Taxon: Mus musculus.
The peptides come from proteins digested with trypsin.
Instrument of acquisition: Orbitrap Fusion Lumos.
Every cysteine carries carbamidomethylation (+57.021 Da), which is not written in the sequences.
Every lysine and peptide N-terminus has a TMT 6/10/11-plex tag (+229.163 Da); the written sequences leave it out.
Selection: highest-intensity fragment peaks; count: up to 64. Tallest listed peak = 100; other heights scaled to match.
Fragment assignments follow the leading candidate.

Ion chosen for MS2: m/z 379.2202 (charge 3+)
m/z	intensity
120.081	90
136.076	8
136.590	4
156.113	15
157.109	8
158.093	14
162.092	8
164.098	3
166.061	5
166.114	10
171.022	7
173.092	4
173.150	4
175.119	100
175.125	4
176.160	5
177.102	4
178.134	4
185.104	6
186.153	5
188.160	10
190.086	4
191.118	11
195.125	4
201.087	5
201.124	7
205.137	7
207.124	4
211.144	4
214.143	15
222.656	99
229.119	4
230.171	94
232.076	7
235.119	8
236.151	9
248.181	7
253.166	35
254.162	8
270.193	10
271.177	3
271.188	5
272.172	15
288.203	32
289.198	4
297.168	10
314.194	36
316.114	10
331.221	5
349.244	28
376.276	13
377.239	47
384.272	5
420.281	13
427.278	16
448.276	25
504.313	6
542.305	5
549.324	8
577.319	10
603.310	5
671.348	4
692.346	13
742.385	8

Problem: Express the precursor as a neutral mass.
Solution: 1134.639 Da = 3 × (m/z − 1.00728).

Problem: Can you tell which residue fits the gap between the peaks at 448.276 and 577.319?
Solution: Delta = 129.043; match: glutamate (E) (residue mass 129.043).

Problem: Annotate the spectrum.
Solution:
y1 +R: 175.119
y2 +R: 331.221
y2²⁺: 166.114
y3²⁺ +L: 222.656
b1 +F: 377.239
b2 +A: 448.276
b3 +E: 577.319
b4 +D: 692.346
y1-H2O: 157.109
y1-NH3: 158.093
y2-NH3: 314.194
y3-NH3: 427.278
y3-NH3²⁺: 214.143
y4-NH3: 542.305
y5-NH3: 671.348
y6-NH3: 742.385
a1: 349.244
a2: 420.281
a3: 549.324
internal-AE-CO: 173.092
internal-AE: 201.087
internal-DL-CO: 201.124
internal-DL: 229.119
internal-LR: 270.193
internal-AED: 316.114
Imm-F: 120.081
whole tag: 230.171

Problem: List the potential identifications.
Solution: FAEDLRR (confidence 0.95)

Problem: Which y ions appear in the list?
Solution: y1, y2 and y3.

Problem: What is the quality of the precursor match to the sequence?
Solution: The error is +3.4 ppm relative to the theoretical m/z of 379.2189.